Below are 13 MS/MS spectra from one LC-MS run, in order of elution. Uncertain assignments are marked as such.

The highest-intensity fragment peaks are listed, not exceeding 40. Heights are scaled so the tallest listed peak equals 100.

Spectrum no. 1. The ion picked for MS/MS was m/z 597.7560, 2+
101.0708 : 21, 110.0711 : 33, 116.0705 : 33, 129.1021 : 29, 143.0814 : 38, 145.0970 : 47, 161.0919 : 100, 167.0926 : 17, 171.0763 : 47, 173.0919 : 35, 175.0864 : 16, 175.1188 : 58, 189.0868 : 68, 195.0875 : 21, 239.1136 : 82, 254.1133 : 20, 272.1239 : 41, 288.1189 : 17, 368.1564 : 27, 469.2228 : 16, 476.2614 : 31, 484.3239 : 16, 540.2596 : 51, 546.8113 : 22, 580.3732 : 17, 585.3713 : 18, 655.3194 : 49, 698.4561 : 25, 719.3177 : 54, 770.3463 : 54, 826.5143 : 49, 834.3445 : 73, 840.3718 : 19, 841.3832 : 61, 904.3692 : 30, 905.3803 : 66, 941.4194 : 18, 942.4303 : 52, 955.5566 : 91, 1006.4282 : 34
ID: TSTADYAM(diox)FR
How sure: 85%
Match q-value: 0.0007
Protein match: Fibrinogen gamma chain (Fgg, Q8VCM7)
Explained peaks:
* 175.1188 = y1
* 719.3177 = y5
* 834.3445 = y6
* 905.3803 = y7
* 1006.4282 = y8
* 189.0868 = b2
* 171.0763 = b2-H2O
* 272.1239 = b3-H2O
* 161.0919 = a2
* 288.1189 = internal-TAD

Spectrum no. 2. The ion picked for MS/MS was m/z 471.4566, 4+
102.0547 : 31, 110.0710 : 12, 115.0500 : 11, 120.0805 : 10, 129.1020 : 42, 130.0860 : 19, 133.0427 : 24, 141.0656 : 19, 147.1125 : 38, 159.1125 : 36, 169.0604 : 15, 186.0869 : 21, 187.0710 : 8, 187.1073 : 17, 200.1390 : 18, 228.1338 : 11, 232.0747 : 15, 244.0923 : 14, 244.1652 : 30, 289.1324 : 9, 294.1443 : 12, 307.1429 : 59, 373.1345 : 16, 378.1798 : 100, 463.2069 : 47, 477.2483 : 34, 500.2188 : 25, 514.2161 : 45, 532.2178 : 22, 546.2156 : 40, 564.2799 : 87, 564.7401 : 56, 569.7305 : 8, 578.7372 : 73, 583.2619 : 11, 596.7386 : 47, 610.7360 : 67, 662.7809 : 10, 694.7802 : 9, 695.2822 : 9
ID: ANLM(ox)HNLGGEEVSVAC(cam)K with a calcium ion in place of two protons (+37.947 Da) (unlocalised)
How sure: 80%
Not ruled out: ANLMH(ox)NLGGEEVSVAC(cam)K, carrying a calcium ion in place of two protons (+37.947 Da) at an undetermined site (10%)
The site of the modification is ambiguous.
Protein match: Alpha-2-HS-glycoprotein (Ahsg, P29699)
Explained peaks, taking the likeliest candidate:
* 147.1125 = y1
* 307.1429 = y2
* 378.1798 = y3
* 477.2483 = y4
* 564.2799 = y5
* 186.0869 = b2
* 583.2619 = b5
* 546.2156 = b10^2
* 610.7360 = b11^2
* 129.1020 = y1-H2O
* 130.0860 = y1-NH3
* 289.1324 = y2-H2O
* 169.0604 = b2-NH3
* 694.7802 = b13-H2O^2
* 115.0500 = internal-GG
* 159.1125 = internal-VS-CO
* 187.1073 = internal-VS
* 200.1390 = internal-NL-CO
* 228.1338 = internal-NL
* 232.0747 = internal-AC(cam)
* 102.0547 = Imm-E
* 110.0710 = Imm-H
* 133.0427 = Imm-C(cam)
* 695.2822 = b13-H2O^2 iso1

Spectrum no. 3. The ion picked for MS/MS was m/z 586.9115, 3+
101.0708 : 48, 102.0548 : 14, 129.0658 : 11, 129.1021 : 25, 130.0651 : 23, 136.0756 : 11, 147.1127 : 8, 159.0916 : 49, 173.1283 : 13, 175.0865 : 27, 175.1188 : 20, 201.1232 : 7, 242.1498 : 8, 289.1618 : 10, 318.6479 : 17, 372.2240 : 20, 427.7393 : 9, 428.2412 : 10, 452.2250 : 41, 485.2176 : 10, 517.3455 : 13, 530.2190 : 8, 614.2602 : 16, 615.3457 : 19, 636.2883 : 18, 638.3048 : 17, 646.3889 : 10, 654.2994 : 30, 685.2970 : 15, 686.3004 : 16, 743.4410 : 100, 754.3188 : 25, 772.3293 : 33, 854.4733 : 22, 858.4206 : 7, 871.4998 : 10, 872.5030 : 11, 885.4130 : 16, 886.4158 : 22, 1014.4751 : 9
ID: QC(cam)SKEDGGGWW(ox)YNR
How sure: 20%
Not ruled out: QC(cam)SKEDGGGW(ox)WYNR (15%)
The site of the modification is ambiguous.
Explained peaks, taking the likeliest candidate:
* 175.1188 = y1
* 289.1618 = y2
* 452.2250 = y3
* 654.2994 = y4
* 636.2883 = y4-H2O
* 101.0708 = a1
* 102.0548 = Imm-E
* 136.0756 = Imm-Y
* 159.0916 = Imm-W

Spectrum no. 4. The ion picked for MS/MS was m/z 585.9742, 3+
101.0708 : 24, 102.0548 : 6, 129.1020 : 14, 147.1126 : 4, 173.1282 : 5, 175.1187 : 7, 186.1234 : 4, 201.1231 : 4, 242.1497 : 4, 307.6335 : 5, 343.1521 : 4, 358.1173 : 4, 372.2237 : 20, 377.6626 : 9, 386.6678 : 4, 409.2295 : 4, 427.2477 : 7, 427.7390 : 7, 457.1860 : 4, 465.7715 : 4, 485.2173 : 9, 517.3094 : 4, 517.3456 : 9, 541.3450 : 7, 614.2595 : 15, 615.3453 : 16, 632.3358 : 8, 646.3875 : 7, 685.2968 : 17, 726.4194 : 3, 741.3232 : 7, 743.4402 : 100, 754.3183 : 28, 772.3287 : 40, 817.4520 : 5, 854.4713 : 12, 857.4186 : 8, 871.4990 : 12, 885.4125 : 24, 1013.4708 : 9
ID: M(ox)QQVE(-h2o)ASLQPETLRK
How sure: 65%
Explained peaks:
* 147.1126 = y1
* 517.3456 = y4
* 646.3875 = y5
* 743.4402 = y6
* 372.2237 = y6^2
* 871.4990 = y7
* 614.2595 = b5
* 685.2968 = b6
* 772.3287 = b7
* 885.4125 = b8
* 1013.4708 = b9
* 129.1020 = y1-H2O
* 726.4194 = y6-NH3
* 854.4713 = y7-NH3
* 427.2477 = y7-H2O^2
* 427.7390 = y7-NH3^2
* 485.2173 = b4-H2O
* 754.3183 = b7-H2O
* 857.4186 = a8
* 173.1282 = internal-SL-CO
* 201.1231 = internal-SL
* 242.1497 = internal-LQ
* 101.0708 = Imm-Q
* 102.0548 = Imm-E

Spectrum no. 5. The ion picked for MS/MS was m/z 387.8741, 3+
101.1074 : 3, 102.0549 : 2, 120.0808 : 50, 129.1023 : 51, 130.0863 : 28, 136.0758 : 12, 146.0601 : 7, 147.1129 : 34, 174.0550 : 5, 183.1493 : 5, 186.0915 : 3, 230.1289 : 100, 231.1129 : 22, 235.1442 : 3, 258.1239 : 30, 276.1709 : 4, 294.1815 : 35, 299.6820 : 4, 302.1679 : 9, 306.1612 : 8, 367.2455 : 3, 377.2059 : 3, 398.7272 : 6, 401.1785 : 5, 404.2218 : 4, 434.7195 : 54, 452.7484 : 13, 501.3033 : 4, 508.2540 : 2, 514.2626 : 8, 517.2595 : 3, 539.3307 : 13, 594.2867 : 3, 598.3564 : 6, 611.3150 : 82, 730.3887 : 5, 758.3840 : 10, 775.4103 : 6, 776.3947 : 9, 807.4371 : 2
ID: unassigned

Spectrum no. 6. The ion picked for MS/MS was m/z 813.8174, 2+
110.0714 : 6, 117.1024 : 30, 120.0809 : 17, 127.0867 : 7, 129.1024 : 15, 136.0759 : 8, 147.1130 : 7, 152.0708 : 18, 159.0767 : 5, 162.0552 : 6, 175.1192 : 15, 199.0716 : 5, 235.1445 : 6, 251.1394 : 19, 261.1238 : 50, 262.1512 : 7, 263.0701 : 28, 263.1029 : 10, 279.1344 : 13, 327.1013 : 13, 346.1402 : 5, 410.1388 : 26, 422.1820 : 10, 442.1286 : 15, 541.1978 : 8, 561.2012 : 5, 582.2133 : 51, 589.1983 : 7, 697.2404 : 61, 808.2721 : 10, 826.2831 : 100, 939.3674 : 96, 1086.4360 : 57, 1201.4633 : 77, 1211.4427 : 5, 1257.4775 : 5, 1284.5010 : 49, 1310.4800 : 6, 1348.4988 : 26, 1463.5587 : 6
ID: VYM(diox)DFLEDC(cam)C(cam)SR
How sure: 90%
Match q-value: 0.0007
Protein match: Afamin (Afm, O89020)
Explained peaks:
* 175.1192 = y1
* 262.1512 = y2
* 422.1820 = y3
* 582.2133 = y4
* 697.2404 = y5
* 826.2831 = y6
* 939.3674 = y7
* 1086.4360 = y8
* 1201.4633 = y9
* 541.1978 = b4
* 808.2721 = y6-H2O
* 235.1445 = a2
* 263.1029 = internal-DF
* 327.1013 = internal-YM(diox)
* 442.1286 = internal-YM(diox)D
* 589.1983 = internal-YM(diox)DF
* 120.0809 = Imm-F
* 136.0759 = Imm-Y

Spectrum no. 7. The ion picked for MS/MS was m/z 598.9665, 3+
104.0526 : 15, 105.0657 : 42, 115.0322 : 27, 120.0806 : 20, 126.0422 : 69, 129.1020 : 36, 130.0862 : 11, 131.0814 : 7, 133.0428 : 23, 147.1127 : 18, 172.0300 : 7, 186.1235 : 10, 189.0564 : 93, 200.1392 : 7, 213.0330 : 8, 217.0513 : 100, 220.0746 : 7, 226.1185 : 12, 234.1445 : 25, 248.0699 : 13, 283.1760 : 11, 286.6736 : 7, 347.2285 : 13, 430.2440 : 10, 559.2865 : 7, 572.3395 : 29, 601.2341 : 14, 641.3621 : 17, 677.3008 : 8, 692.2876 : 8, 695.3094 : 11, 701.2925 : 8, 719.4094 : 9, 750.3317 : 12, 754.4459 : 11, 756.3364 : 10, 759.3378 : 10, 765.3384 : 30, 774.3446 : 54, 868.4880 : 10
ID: NIHDQSMTNIND(-h2o)GLLK
How sure: 35%
Explained peaks:
* 147.1127 = y1
* 641.3621 = y6
* 754.4459 = y7
* 868.4880 = y8
* 695.3094 = b6
* 129.1020 = y1-H2O
* 130.0862 = y1-NH3
* 677.3008 = b6-H2O
* 759.3378 = b14-H2O^2
* 200.1392 = a2
* 104.0526 = Imm-M

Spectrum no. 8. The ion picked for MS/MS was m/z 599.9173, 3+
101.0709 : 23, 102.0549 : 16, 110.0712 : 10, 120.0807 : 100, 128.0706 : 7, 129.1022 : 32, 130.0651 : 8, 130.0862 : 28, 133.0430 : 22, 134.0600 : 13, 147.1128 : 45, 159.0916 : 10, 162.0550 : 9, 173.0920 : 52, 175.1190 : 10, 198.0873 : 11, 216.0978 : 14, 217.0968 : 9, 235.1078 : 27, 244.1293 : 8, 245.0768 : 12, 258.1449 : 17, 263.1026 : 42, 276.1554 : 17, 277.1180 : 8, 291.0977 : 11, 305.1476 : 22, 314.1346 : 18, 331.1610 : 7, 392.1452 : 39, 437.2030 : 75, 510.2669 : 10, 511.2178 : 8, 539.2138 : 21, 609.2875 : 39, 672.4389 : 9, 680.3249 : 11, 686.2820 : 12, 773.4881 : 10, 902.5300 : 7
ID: FDEFFSQGC(cam)AP(ox)GYEK
How sure: 70%
Explained peaks:
* 147.1128 = y1
* 276.1554 = y2
* 609.2875 = y5
* 305.1476 = y5^2
* 680.3249 = y6
* 263.1026 = b2
* 392.1452 = b3
* 539.2138 = b4
* 686.2820 = b5
* 129.1022 = y1-H2O
* 130.0862 = y1-NH3
* 258.1449 = y2-H2O
* 235.1078 = a2
* 511.2178 = a4
* 198.0873 = internal-SQ-H2O
* 216.0978 = internal-SQ
* 245.0768 = internal-DE
* 277.1180 = internal-EF
* 101.0709 = Imm-Q
* 102.0549 = Imm-E
* 120.0807 = Imm-F
* 133.0430 = Imm-C(cam)

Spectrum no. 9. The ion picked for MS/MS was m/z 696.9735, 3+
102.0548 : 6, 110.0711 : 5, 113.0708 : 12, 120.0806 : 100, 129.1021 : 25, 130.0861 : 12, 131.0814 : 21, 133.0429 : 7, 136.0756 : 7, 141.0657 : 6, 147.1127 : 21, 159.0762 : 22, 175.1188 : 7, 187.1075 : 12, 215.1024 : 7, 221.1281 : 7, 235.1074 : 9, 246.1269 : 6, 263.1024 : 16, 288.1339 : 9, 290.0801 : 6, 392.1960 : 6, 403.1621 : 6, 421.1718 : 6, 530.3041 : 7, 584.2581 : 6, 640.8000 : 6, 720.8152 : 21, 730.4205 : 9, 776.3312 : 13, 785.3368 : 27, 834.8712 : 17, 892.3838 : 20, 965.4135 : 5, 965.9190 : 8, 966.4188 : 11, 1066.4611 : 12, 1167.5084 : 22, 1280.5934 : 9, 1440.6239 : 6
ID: GTFDVEC(cam)LTTDH(cam)YTGGMK
How sure: 65%
Explained peaks:
* 147.1127 = y1
* 392.1960 = y4
* 965.4135 = y8
* 1066.4611 = y9
* 1167.5084 = y10
* 584.2581 = y10^2
* 1280.5934 = y11
* 640.8000 = y11^2
* 1440.6239 = y12
* 720.8152 = y12^2
* 785.3368 = y13^2
* 834.8712 = y14^2
* 892.3838 = y15^2
* 965.9190 = y16^2
* 159.0762 = b2
* 421.1718 = b4
* 129.1021 = y1-H2O
* 130.0861 = y1-NH3
* 776.3312 = y13-H2O^2
* 141.0657 = b2-H2O
* 288.1339 = b3-H2O
* 403.1621 = b4-H2O
* 131.0814 = a2
* 187.1075 = internal-DV-CO
* 215.1024 = internal-DV
* 235.1074 = internal-FD-CO
* 263.1024 = internal-FD
* 290.0801 = internal-EC(cam)
* 102.0548 = Imm-E
* 110.0711 = Imm-H
* 120.0806 = Imm-F
* 133.0429 = Imm-C(cam)
* 136.0756 = Imm-Y
* 966.4188 = y16^2 iso1

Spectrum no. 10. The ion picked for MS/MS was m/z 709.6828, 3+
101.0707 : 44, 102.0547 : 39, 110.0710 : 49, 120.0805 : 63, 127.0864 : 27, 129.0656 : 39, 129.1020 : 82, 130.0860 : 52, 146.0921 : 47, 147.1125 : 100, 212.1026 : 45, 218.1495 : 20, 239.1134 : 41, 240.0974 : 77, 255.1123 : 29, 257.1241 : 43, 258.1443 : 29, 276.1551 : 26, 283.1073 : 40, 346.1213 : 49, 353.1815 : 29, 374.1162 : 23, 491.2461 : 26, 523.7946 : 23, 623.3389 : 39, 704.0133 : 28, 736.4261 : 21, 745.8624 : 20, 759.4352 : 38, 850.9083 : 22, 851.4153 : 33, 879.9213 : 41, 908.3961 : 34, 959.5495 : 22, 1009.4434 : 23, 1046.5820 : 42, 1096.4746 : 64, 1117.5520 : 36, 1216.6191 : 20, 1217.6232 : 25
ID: QQLGPNSGEVES(fo)HLSFLEK
How sure: 40%
Explained peaks:
* 147.1125 = y1
* 276.1551 = y2
* 623.3389 = y5
* 736.4261 = y6
* 1117.5520 = y9
* 1216.6191 = y10
* 850.9083 = y15^2
* 257.1241 = b2
* 129.1020 = y1-H2O
* 130.0860 = y1-NH3
* 258.1443 = y2-H2O
* 239.1134 = b2-H2O
* 240.0974 = b2-NH3
* 353.1815 = b3-NH3
* 101.0707 = a1
* 704.0133 = prec-NH3^3
* 212.1026 = internal-PN
* 102.0547 = Imm-E
* 110.0710 = Imm-H
* 120.0805 = Imm-F
* 851.4153 = y15^2 iso1
* 1217.6232 = y10 iso1

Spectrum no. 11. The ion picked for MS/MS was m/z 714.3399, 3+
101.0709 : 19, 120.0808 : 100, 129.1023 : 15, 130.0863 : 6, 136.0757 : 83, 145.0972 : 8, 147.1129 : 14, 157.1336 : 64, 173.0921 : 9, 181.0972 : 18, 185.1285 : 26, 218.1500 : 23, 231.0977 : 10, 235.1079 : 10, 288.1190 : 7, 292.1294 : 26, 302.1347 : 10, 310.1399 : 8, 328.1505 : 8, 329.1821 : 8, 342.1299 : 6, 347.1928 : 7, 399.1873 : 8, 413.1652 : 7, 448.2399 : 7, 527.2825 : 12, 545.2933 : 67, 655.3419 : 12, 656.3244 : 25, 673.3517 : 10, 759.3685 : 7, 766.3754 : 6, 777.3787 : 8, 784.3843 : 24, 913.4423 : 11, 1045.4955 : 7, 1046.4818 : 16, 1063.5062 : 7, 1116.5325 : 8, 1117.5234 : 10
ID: ALYQTEAFTAD(-h2o)FQQPTEAK
How sure: 50%
Not ruled out: ALYQTEAFT(-h2o)ADFQQPTEAK (25%); ALYQT(-h2o)EAFTADFQQPTEAK (5%)
The site of the modification is ambiguous.
Explained peaks, taking the likeliest candidate:
* 147.1129 = y1
* 218.1500 = y2
* 347.1928 = y3
* 448.2399 = y4
* 545.2933 = y5
* 673.3517 = y6
* 1045.4955 = y9
* 1116.5325 = y10
* 185.1285 = b2
* 777.3787 = b7
* 129.1023 = y1-H2O
* 130.0863 = y1-NH3
* 329.1821 = y3-H2O
* 527.2825 = y5-H2O
* 655.3419 = y6-H2O
* 656.3244 = y6-NH3
* 784.3843 = y7-NH3
* 759.3685 = b7-H2O
* 157.1336 = a2
* 145.0972 = internal-TA-CO
* 173.0921 = internal-TA
* 231.0977 = internal-TE
* 292.1294 = internal-YQ
* 302.1347 = internal-TEA
* 310.1399 = internal-PTE-H2O
* 328.1505 = internal-PTE
* 399.1873 = internal-PTEA
* 101.0709 = Imm-Q
* 120.0808 = Imm-F
* 136.0757 = Imm-Y

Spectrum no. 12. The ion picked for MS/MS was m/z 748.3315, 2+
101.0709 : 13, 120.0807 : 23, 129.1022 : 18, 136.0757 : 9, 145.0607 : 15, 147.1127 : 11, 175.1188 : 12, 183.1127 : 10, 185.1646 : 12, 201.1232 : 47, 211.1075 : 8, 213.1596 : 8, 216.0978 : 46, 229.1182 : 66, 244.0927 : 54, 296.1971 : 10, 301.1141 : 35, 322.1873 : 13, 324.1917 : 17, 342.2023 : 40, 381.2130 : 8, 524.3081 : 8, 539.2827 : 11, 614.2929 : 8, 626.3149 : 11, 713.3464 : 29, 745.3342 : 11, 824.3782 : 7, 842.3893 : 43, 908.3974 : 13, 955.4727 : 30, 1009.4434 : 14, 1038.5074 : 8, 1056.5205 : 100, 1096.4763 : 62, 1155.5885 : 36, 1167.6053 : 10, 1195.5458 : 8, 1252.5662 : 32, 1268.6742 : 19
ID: (cam)-DAGVSTYMYEFR
How sure: 50%
Not ruled out: D(cam)AGVSTYMYEFR (15%)
The site of the modification is ambiguous.
Explained peaks, taking the likeliest candidate:
* 175.1188 = y1
* 322.1873 = y2
* 614.2929 = y4
* 745.3342 = y5
* 908.3974 = y6
* 1009.4434 = y7
* 1096.4763 = y8
* 1195.5458 = y9
* 1252.5662 = y10
* 244.0927 = b2
* 301.1141 = b3
* 145.0607 = a1
* 216.0978 = a2
* 120.0807 = Imm-F
* 136.0757 = Imm-Y

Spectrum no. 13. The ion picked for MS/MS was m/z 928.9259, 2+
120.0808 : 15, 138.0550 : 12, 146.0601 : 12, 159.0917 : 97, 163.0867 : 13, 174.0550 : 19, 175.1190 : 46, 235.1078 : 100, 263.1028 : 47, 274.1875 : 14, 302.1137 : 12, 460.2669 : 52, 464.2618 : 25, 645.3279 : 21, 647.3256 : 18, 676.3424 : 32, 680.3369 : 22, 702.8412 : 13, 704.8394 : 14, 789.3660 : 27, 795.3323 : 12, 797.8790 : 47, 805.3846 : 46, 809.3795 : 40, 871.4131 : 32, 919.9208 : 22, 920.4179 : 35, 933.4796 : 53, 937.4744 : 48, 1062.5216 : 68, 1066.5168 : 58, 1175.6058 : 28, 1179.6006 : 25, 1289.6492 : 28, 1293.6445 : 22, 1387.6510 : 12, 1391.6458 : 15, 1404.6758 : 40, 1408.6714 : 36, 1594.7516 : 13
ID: DFW(kyn)DNLEKETDWVR
How sure: 85%
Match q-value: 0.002
Protein match: Apolipoprotein A-I (Apoa1, Q00623)
Explained peaks:
* 175.1190 = y1
* 274.1875 = y2
* 460.2669 = y3
* 676.3424 = y5
* 805.3846 = y6
* 933.4796 = y7
* 1062.5216 = y8
* 1175.6058 = y9
* 1289.6492 = y10
* 645.3279 = y10^2
* 1404.6758 = y11
* 702.8412 = y11^2
* 1594.7516 = y12
* 797.8790 = y12^2
* 871.4131 = y13^2
* 263.1028 = b2
* 795.3323 = b6
* 1387.6510 = y11-NH3
* 789.3660 = y12-NH3^2
* 235.1078 = a2
* 919.9208 = prec-H2O^2
* 920.4179 = prec-NH3^2
* 302.1137 = internal-DW
* 120.0808 = Imm-F
* 159.0917 = Imm-W

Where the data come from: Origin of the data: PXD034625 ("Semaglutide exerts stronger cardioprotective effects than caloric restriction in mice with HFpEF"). Taxonomy: Mus musculus. Sample details: material: blood plasma. Protein digestion was performed with trypsin. Fragmentation: HCD.